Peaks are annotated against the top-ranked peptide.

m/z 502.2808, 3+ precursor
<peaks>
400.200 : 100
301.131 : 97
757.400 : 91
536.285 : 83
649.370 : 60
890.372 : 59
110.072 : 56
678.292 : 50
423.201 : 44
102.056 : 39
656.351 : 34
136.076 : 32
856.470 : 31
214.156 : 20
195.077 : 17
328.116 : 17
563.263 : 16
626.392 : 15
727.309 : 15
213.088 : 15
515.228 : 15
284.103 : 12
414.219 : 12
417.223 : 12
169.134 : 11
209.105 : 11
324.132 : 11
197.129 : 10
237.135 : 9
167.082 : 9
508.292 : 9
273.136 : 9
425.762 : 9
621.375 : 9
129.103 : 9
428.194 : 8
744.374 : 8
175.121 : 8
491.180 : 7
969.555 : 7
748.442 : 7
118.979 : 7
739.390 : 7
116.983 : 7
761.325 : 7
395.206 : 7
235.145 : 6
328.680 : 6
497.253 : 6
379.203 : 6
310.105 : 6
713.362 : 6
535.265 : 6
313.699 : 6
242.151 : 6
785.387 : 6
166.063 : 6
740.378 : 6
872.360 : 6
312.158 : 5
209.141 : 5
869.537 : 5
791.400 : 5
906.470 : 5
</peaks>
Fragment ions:
- 110.072: immonium H
- 175.121: y1
- 209.105: b2
- 324.132: b3
- 328.680: y6^2
- 379.203: y7^2
- 395.206: a4
- 400.200: y3-17
- 417.223: y3
- 423.201: b4
- 508.292: a5
- 536.285: b5
- 621.375: a6
- 649.370: b6
- 656.351: y6
- 739.390: y7-18
- 740.378: y7-17
- 748.442: b7
- 757.400: y7
- 856.470: y8
- 969.555: y9
Plausible peptides:
1. HADVLLVTGT(-18.01)VNQR - 0.85
2. another sequence or form - 0.15
Mods: dehydration on T10 | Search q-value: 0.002 | Protein: NADH-quinone oxidoreductase subunit B (C3Y92_19025, A0A4P6HUP2) | Observed mass: 1503.821 Da | Residues whose order the peaks leave open: H1-A2, G9-V11, N12-Q13

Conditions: Sample details: material: cells; genotype: wild type; treatment: electron donor: methanol; dose: 20 mM; medium: sulfate basal medium with cobalt and vitamin B12; time: mid-exponential phase. Proteins were cut into peptides with trypsin. Instrument: Orbitrap Exploris 480, HCD.